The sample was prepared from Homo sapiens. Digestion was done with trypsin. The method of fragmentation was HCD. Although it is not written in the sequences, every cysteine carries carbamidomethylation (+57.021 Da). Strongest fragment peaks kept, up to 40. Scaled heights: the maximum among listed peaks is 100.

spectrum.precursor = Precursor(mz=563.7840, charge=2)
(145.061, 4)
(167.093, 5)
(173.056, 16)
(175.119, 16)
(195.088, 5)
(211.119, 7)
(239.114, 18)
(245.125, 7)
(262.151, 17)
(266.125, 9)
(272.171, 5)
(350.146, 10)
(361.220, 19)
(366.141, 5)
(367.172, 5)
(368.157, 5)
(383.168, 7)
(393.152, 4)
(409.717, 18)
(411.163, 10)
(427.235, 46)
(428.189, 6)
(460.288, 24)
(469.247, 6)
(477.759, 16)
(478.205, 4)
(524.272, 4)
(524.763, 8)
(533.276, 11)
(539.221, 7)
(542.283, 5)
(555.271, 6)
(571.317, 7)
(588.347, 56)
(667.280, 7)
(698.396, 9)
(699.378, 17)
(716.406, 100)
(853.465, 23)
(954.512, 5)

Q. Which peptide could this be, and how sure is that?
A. (+43.01)-ETHQQVVSR, 99%

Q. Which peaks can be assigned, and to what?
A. 145.061 -> a1, 173.056 -> b1, 175.119 -> y1, 211.119 -> internal-TH-CO, 239.114 -> internal-TH, 245.125 -> y2-NH3, 262.151 -> y2, 266.125 -> internal-HQ, 361.220 -> y3, 367.172 -> internal-THQ, 383.168 -> a3, 393.152 -> b3-H2O, 411.163 -> b3, 427.235 -> y7++, 460.288 -> y4, 469.247 -> y8-NH3++, 477.759 -> y8++, 539.221 -> b4, 555.271 -> prec-NH3++, 571.317 -> y5-NH3, 588.347 -> y5, 667.280 -> b5, 698.396 -> y6-H2O, 699.378 -> y6-NH3, 716.406 -> y6, 853.465 -> y7, 954.512 -> y8